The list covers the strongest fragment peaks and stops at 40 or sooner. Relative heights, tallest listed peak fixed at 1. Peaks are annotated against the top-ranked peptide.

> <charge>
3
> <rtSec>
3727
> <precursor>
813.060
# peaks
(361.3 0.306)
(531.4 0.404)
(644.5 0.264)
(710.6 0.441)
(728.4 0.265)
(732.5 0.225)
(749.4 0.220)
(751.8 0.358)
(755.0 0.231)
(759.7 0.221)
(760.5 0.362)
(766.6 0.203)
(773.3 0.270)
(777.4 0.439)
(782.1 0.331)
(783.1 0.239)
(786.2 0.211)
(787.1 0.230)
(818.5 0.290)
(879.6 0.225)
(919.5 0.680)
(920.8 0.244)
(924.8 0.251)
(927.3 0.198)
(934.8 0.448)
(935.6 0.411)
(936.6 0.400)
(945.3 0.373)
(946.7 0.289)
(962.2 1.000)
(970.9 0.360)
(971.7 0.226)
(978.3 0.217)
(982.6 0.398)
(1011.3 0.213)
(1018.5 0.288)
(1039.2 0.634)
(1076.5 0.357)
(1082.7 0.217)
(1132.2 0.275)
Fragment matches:
y3 361.3
y5 531.4
y6 644.5
y8 818.5
y9 919.5
y16 2+ 751.8
b14 2+ 710.6
b20 2+ 982.6
b21 2+ 1039.2
b22 2+ 1082.7
b19-H2O 2+ 945.3
b23 2+ or y23 2+ 1132.2
Proposed peptide: C(pam)LVVC(cam)DSSPSGDGAVTSSLGISVR, outside chance, 30% or something else, favoured, 70%
Precursor neutral mass: 2436.158 Da

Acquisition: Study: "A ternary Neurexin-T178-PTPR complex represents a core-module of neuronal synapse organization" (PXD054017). Species listed for the study: Mus musculus and Rattus norvegicus. Sample conditions: material: brain membrane fraction; treatment: affinity purification with anti-CBLN4; method: Orbitrap Elite, CID top10. For digestion, trypsin was used. The technique used to fragment the peptides was CID. Low-resolution MS/MS; allow 0.5 m/z on fragment masses.